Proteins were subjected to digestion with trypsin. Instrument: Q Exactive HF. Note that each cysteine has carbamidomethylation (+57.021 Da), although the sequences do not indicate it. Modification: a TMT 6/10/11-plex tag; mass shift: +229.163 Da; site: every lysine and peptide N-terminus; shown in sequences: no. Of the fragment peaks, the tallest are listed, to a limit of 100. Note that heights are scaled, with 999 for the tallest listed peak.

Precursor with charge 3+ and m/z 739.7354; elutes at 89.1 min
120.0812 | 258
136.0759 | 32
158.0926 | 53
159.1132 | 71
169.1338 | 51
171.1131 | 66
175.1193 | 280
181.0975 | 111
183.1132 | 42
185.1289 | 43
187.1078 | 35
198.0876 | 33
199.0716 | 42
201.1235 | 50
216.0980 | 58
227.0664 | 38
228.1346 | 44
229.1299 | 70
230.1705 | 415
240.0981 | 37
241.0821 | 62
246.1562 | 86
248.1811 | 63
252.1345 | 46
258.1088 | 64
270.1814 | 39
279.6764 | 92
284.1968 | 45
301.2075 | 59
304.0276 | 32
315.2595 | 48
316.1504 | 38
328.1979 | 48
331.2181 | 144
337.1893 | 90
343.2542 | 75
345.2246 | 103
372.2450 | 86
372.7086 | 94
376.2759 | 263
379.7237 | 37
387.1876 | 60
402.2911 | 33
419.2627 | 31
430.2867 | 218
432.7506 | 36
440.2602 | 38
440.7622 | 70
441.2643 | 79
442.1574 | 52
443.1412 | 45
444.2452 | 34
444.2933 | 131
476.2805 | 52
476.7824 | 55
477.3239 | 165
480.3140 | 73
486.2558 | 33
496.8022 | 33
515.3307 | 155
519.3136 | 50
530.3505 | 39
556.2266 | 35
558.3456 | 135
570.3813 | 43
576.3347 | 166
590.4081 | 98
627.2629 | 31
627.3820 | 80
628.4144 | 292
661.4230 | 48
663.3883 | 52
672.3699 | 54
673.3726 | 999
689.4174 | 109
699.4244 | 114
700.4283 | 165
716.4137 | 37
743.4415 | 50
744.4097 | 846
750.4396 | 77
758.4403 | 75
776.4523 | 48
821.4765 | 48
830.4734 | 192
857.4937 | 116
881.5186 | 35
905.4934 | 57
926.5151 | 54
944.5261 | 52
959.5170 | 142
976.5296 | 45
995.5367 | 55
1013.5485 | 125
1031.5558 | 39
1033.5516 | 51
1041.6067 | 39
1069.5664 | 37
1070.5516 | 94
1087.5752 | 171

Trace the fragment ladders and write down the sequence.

Taking the precursor at m/z 739.7354 with its charge of 3+, we get a neutral mass of 2216.184 Da.

y-ion series, C-terminus onward, starting at 19.018 (water plus a proton):
y1 175.1193: +156.1015 = R
y2 246.1562: +71.0369 = A
y3 345.2246: +99.0684 = V
y4 444.2933: +99.0687 = V
y5 515.3307: +71.0374 = A
y6 628.4144: +113.0837 = L/I
y7 743.4415: +115.0271 = D
y8 830.4734: +87.0319 = S
y9 959.5170: +129.0436 = E
y10 1087.5752: +128.0582 = Q
Subtracting the last y ion from MH+: 1129.62 = a gap of unknown composition

Take a proton (1.007) as the start and read the b series from the N-terminus:
b1 331.2181: +330.2108 = T with the terminal +229.16
b2 430.2867: +99.0686 = V
b3 558.3456: +128.0589 = Q
b4 673.3726: +115.0270 = D
b5 744.4097: +71.0371 = A
b6 857.4937: +113.0840 = L/I
b7 944.5261: +87.0324 = S
b8 1031.5558: +87.0297 = S

b 1031.5558 plus y 1087.5752 differs from the neutral mass plus two protons by 99.07 = V

The match is the peptide TVQDALSSVQESDIAVVAR. Its calculated mass is 2216.185 Da. The masses do not tell L from I, so that choice is not read from the ladders.

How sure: 99%
Fragment ions: y1-NH3+ = 158.0926, internal SV-CO = 159.1132, internal AV = 171.1131, y1+ = 175.1193, internal LS-H2O = 183.1132, internal AL = 185.1289, internal SV = 187.1078, internal LS = 201.1235, internal VQ = 228.1346, y2-NH3+ = 229.1299, intact tag = 230.1705, internal QE-H2O = 240.0981, y2+ = 246.1562, internal QE = 258.1088, internal AVV = 270.1814, internal IAV = 284.1968, internal SDI = 316.1504, y3-NH3+ = 328.1979, b1+ = 331.2181, y3+ = 345.2246, internal DALS = 387.1876, a2+ = 402.2911, b2+ = 430.2867, y4+ = 444.2933, y5+ = 515.3307, a3+ = 530.3505, b3+ = 558.3456, y6+ = 628.4144, b4+ = 673.3726, a5+ = 716.4137, y7+ = 743.4415, b5+ = 744.4097, y8+ = 830.4734, b6+ = 857.4937, b7-H2O+ = 926.5151, b7+ = 944.5261, y9+ = 959.5170, b8-H2O+ = 1013.5485, b8+ = 1031.5558, y10-H2O+ = 1069.5664, y10-NH3+ = 1070.5516, y10+ = 1087.5752
Probable second peptide in the scan: AAFGLSEAGFNTACLTK (3+), giving b2+ = 372.2450, y1+ = 376.2759, y2+ = 477.3239, b3+ = 519.3136, b4+ = 576.3347, y3+ = 590.4081, b5+ = 689.4174, y4+ = 750.4396, b6+ = 776.4523, y5+ = 821.4765, b7+ = 905.4934, b8+ = 976.5296, b9+ = 1033.5516